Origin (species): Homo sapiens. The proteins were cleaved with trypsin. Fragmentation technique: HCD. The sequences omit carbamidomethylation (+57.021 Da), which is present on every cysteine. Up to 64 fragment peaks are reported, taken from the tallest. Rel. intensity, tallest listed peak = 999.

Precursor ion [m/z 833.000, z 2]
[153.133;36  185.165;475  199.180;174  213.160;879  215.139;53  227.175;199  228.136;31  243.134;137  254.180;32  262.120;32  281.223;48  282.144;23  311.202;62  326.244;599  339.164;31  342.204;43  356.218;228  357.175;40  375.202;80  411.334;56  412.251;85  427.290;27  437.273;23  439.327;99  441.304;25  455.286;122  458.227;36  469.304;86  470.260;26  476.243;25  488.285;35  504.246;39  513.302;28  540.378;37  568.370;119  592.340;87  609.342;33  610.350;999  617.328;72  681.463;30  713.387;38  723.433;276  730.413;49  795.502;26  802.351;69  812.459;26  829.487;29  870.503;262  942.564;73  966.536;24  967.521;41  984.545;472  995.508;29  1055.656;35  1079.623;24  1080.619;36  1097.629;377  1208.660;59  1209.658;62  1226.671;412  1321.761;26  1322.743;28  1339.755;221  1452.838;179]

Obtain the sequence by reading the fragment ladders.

The precursor is at m/z 833.000, its charge is 2+, and its neutral mass is 1663.985 Da.

y series, read from the C-terminus, starting from water plus a proton (19.018):
y1 153.133: +134.115 = K(+6.02)
y2 254.180: +101.047 = T
y3 311.202: +57.022 = G
y4 412.251: +101.049 = T
y5 513.302: +101.051 = T
y6 610.350: +97.048 = P
y7 723.433: +113.083 = L/I
y8 870.503: +147.070 = F
y9 984.545: +114.042 = N
y10 1097.629: +113.084 = L/I
y11 1226.671: +129.042 = E
y12 1339.755: +113.084 = L/I
y13 1452.838: +113.083 = L/I
From: last y ion; to: whole peptide (MH+); difference: 212.15 = a gap that could be L/I + V

In the b series, reading runs from the N-terminus and begins at a proton (1.007):
b2 213.160: +212.153 = a gap that could be L/I + V
b3 326.244: +113.084 = L/I
b4 439.327: +113.083 = L/I
b5 568.370: +129.043 = E
b7 795.502: +227.132 = a gap that could be A + R, or L/I + N, or Q + V
b8 942.564: +147.062 = F
b9 1055.656: +113.092 = L/I

The steps fix {212.153}LLELNFLPTTGTK(+6), where a mass stands for residues that they leave open. I and L are not distinguished.

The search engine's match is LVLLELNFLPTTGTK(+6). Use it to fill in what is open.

The gap of 212.153 is LV, calculated 212.152.
Its calculated mass is 1663.986 Da, and the precursor gives 1663.985.

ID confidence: secure
Matched peaks: 153.133 y1, 185.165 a2, 199.180 internal-LL-CO, 213.160 b2, 215.139 internal-LE-CO, 227.175 internal-LL, 228.136 internal-LN, 243.134 internal-LE, 254.180 y2, 262.120 internal-NF, 311.202 y3, 326.244 b3, 339.164 internal-ELN-H2O, 356.218 internal-LLE, 357.175 internal-ELN, 375.202 internal-LNF, 411.334 a4, 412.251 y4, 439.327 b4, 455.286 internal-VLLE, 458.227 internal-PTTGT, 469.304 internal-LLEL, 470.260 internal-LELN, 488.285 internal-LNFL, 504.246 internal-ELNF, 513.302 y5, 540.378 a5, 568.370 b5, 592.340 y6-H2O, 610.350 y6, 723.433 y7, 795.502 b7, 870.503 y8, 942.564 b8, 966.536 y9-H2O, 967.521 y9-NH3, 984.545 y9, 1055.656 b9, 1079.623 y10-H2O, 1097.629 y10, 1208.660 y11-H2O, 1209.658 y11-H2O iso1, 1226.671 y11, 1339.755 y12, 1452.838 y13